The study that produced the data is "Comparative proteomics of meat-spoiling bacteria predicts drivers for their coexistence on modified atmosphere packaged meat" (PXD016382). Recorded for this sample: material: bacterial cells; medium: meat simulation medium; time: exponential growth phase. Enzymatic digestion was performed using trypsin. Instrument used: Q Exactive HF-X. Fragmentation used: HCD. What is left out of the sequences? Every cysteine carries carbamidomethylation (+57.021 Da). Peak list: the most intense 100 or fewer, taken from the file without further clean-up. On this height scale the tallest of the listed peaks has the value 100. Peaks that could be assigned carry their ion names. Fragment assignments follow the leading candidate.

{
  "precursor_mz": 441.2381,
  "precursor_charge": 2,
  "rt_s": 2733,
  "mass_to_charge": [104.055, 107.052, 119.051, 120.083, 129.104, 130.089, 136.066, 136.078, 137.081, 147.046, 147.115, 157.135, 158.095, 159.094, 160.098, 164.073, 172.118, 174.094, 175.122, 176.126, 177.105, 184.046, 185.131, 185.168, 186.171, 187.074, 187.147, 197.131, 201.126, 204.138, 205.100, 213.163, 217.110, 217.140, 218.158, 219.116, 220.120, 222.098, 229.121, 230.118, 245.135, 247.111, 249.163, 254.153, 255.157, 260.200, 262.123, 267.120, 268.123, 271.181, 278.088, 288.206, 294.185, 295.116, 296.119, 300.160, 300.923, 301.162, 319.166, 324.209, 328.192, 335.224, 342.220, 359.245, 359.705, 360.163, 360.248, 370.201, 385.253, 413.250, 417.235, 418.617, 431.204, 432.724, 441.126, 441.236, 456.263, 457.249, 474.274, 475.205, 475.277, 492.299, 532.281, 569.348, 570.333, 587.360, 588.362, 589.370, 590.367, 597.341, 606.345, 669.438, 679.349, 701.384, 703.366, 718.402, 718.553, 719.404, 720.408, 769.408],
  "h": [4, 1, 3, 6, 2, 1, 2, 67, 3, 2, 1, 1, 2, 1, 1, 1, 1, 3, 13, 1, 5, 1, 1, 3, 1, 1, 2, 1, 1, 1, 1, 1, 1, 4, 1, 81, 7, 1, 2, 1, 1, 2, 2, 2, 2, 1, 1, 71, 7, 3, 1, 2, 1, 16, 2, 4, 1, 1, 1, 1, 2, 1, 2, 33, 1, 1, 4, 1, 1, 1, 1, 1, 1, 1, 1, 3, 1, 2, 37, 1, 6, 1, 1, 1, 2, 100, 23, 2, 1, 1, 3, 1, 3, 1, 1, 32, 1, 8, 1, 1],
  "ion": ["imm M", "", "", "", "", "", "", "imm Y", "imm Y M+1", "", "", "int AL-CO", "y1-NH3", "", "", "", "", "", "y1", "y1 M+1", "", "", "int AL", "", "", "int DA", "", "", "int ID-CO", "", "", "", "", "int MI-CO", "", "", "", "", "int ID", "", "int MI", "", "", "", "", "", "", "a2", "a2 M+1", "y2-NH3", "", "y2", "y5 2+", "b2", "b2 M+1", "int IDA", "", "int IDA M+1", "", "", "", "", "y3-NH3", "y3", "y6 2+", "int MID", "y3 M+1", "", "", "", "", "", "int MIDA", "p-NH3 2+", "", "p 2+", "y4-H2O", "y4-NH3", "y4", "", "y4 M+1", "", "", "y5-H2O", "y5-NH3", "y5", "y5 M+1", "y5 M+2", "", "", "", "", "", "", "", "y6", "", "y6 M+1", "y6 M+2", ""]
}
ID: YMIDALR, confident
Calculated mass: 880.4477 Da
Error: +15.8 ppm
Cleavages seen: 6 of 6
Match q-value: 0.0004
Measured neutral mass: 880.462 Da